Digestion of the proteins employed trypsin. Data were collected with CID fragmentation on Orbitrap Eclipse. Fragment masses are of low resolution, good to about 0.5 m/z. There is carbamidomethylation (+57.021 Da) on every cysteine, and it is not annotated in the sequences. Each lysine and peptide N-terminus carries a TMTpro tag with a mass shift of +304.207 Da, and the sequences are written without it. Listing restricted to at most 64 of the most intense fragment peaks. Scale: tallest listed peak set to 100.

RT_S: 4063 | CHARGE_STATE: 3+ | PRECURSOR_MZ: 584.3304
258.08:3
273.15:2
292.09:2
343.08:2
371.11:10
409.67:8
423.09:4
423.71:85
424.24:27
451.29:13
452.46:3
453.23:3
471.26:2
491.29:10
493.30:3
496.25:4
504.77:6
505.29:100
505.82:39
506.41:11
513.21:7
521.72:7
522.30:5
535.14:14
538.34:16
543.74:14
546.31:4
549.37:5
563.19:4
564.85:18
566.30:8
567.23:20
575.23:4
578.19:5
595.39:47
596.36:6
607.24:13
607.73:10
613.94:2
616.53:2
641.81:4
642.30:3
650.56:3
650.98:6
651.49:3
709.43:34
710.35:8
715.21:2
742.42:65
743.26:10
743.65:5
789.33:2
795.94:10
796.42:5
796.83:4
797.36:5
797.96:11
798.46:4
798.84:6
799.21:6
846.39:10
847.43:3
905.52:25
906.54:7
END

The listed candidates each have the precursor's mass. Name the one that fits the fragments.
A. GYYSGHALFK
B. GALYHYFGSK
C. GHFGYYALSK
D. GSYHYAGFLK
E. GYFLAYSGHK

GALYHYFGSK (B).

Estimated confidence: confident, 99%
Fragment ions:
451.29,y(1)
538.34,y(2)
595.39,y(3)
742.42,y(4)
905.52,y(5)
546.31,b(3)
709.43,b(4)
846.39,b(5)
423.71,b(5)^2
505.29,b(6)^2
607.24,b(8)^2
452.46,y(1) 13C
596.36,y(3) 13C
710.35,b(4) 13C
743.26,y(4) 13C
847.43,b(5) 13C
906.54,y(5) 13C